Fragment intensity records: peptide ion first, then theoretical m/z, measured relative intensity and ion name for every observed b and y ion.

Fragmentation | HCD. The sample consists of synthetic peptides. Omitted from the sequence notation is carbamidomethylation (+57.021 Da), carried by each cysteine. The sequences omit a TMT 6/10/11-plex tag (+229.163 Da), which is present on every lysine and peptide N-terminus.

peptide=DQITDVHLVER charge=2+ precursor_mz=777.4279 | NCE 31
175.119: 0.520 (y1),
345.197: 0.400 (b1),
473.256: 0.130 (b2),
519.775: 0.340 (b7(2+)),
576.317: 0.360 (b8(2+)),
586.340: 0.130 (b3),
625.851: 0.120 (b9(2+)),
653.373: 0.090 (y5),
690.372: 0.100 (b10(2+)),
752.441: 0.890 (y6),
802.414: 1.000 (b5),
867.468: 0.110 (y7),
901.483: 0.150 (b6),
968.516: 0.220 (y8),
1209.659: 0.280 (y10),
1379.737: 0.310 (b10)

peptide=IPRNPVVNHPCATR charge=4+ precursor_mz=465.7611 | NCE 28
175.119: 0.030 (y1),
298.708: 0.030 (b3(2+)),
302.647: 1.000 (y5(2+)),
343.254: 0.030 (b1),
347.204: 0.060 (y3),
355.729: 0.040 (b4(2+)),
371.177: 0.020 (y6(2+)),
384.198: 0.010 (y10(3+)),
419.586: 0.070 (b9(3+)),
453.790: 0.020 (b6(2+)),
477.732: 0.010 (y8(2+)),
503.324: 0.050 (b7(2+)),
505.280: 0.010 (b11(3+)),
507.234: 0.120 (y4),
560.345: 0.450 (b8(2+)),
575.793: 0.030 (y10(2+)),
604.287: 0.230 (y5),
628.875: 0.320 (b9(2+)),
1119.684: 0.030 (b8)

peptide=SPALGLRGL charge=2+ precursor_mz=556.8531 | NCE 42
132.102: 0.110 (y1),
189.123: 0.170 (y2),
317.202: 1.000 (b1),
345.224: 0.110 (y3),
398.756: 0.020 (y8(2+)),
414.255: 0.030 (b2),
458.309: 0.060 (y4),
462.795: 0.200 (b7(2+)),
485.292: 0.620 (b3),
491.306: 0.060 (b8(2+)),
515.330: 0.130 (y5),
598.376: 0.270 (b4),
628.414: 0.100 (y6),
655.398: 0.630 (b5),
699.451: 0.080 (y7),
768.482: 0.120 (b6),
796.504: 0.490 (y8)

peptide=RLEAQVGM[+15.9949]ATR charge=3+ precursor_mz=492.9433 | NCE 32
175.119: 1.000 (y1),
314.703: 0.800 (b3(2+)),
347.204: 0.400 (y3),
350.221: 0.200 (b4(2+)),
414.250: 1.000 (b5(2+)),
463.785: 0.400 (b6(2+)),
492.295: 0.600 (b7(2+)),
551.261: 0.600 (y5),
565.813: 0.400 (b8(2+)),
601.332: 0.200 (b9(2+)),
650.329: 0.200 (y6),
651.856: 0.200 (b10(2+)),
827.494: 0.200 (b5)

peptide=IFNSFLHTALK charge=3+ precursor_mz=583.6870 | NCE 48
343.254: 0.690 (b1),
376.276: 0.700 (y1),
489.360: 0.360 (y2),
490.323: 0.480 (b2),
560.397: 0.430 (y3),
595.332: 0.040 (b8(2+)),
604.366: 0.860 (b3),
661.445: 0.390 (y4),
691.398: 1.000 (b4),
798.503: 0.070 (y5),
838.466: 0.410 (b5),
951.550: 0.160 (b6)

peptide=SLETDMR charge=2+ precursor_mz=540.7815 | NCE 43
175.119: 0.330 (y1),
306.159: 1.000 (y2),
317.202: 0.130 (b1),
421.186: 0.010 (y3),
430.286: 0.110 (b2),
522.234: 0.030 (y4),
559.329: 0.130 (b3),
660.377: 0.040 (b4),
764.361: 0.010 (y6),
775.404: 0.200 (b5)

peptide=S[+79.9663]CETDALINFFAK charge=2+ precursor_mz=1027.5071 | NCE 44
376.276: 1.000 (y1),
397.169: 0.190 (b1),
447.313: 0.990 (y2),
594.381: 0.480 (y3),
741.450: 0.220 (y4),
855.493: 0.320 (y5),
902.316: 0.140 (b5),
968.577: 0.090 (y6),
973.354: 0.130 (b6),
1081.661: 0.080 (y7)

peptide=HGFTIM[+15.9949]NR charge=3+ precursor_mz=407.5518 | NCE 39
175.119: 0.360 (y1),
184.118: 1.000 (b1(2+)),
212.629: 0.250 (b2(2+)),
275.144: 0.020 (y4(2+)),
286.163: 0.090 (b3(2+)),
289.162: 0.190 (y2),
336.687: 0.040 (b4(2+)),
367.229: 0.450 (b1),
424.251: 0.950 (b2),
436.197: 0.330 (y3),
549.281: 0.120 (y4),
571.319: 0.280 (b3),
650.329: 0.080 (y5),
672.367: 0.090 (b4)

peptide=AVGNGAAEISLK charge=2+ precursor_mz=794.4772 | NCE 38
301.207: 1.000 (b1),
376.276: 0.760 (y1),
400.276: 0.540 (b2),
457.297: 0.210 (b3),
489.360: 0.280 (y2),
571.340: 0.240 (b4),
576.392: 0.570 (y3),
628.362: 0.200 (b5),
689.476: 0.280 (y4),
699.399: 0.270 (b6),
770.436: 0.190 (b7),
818.518: 0.140 (y5),
889.556: 0.160 (y6),
899.478: 0.430 (b8),
960.593: 0.060 (y7),
1012.562: 0.200 (b9),
1017.614: 0.120 (y8),
1099.594: 0.140 (b10),
1131.657: 0.060 (y9),
1188.679: 0.200 (y10),
1212.679: 0.050 (b11),
1287.747: 0.110 (y11)